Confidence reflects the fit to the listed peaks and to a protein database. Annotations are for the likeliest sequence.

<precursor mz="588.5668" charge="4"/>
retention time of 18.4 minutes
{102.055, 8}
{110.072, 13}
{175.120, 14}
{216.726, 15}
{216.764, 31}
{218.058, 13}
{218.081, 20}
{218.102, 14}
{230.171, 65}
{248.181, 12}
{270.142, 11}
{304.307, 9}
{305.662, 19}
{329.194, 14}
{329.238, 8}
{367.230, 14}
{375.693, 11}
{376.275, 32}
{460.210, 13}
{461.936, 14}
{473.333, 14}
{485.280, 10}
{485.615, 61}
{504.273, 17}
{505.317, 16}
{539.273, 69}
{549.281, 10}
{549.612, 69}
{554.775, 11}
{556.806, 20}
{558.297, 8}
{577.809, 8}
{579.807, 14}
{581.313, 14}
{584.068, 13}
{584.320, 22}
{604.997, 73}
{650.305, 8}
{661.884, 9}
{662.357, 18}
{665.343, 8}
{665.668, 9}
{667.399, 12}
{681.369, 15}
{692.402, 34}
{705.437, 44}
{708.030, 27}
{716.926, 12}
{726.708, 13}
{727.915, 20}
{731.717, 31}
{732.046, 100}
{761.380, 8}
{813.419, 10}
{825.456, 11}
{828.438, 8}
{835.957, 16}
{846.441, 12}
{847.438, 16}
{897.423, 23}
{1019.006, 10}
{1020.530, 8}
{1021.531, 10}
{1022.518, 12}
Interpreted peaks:
* 102.055 = E immonium
* 110.072 = H immonium
* 230.171 = whole tag
* 270.142 = b3^2+
* 305.662 = b4^2+
* 367.230 = b1
* 375.693 = b6-H2O^2+
* 376.275 = y1
* 461.936 = y8^3+
* 485.615 = y9^3+
* 505.317 = y2
* 539.273 = b3
* 549.612 = b12^3+
* 581.313 = y12^3+
* 584.068 = precursor-H2O^4+
* 584.320 = precursor-NH3^4+
* 604.997 = y13^3+
* 662.357 = y15^3+
* 692.402 = y8^2+
* 705.437 = y4
* 727.915 = y9^2+
* 835.957 = y11^2+
* 897.423 = b7
Proposed peptides:
- [+229.1629]-HGDAASEAPSK[+229.1629]DTVEK[+229.1629] with a sodium ion in place of a proton (+21.982 Da) (unlocalised) [90%]
Protein: Chromogranin-A (Chga, P10354) | Position in protein: 132-147

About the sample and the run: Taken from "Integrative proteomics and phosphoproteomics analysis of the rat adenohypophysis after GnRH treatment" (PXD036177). Sample organism: Rattus norvegicus. Recorded for this sample: material: adenohypophysis; multiplexed conditions: negative control and GnRH (gonadorelin) treated. The digestion used trypsin. The spectra come from Q Exactive HF, and fragmentation was by HCD.